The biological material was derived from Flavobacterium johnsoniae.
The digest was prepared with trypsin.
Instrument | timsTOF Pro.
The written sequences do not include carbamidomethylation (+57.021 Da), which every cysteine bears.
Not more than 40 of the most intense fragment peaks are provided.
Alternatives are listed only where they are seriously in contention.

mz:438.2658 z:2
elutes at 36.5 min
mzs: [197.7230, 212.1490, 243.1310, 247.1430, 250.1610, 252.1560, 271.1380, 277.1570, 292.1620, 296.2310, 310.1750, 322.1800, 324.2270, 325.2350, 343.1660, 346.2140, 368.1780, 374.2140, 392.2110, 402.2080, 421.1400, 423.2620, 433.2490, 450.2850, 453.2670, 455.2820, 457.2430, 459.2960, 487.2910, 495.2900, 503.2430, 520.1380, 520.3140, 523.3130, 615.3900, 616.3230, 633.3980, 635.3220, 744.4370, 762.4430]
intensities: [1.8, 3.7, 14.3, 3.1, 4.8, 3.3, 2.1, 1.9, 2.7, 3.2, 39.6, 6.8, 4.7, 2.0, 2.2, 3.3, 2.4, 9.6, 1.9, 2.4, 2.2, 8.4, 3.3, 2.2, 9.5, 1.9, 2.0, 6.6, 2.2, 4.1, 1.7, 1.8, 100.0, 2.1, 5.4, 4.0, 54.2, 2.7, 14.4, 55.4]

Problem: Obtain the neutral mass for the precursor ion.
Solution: M = (m/z − 1.00728) × 2 = 874.517 Da.

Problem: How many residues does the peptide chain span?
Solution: It contains 7 residues.

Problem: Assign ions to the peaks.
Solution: 243.1310 is b2 | 277.1570 is int(IY) | 310.1750 is y2 | 324.2270 is int(LPI) | 423.2620 is y3 | 453.2670 is b4 | 487.2910 is int(LPIY) | 520.3140 is y4 | 633.3980 is y5 | 744.4370 is y6-18 | 762.4430 is y6

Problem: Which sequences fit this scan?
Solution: {"IELPIYK": "99%"}

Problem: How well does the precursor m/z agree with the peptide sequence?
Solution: We calculate m/z 438.2655, so the error is +0.7 ppm.

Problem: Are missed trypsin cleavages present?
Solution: There are none.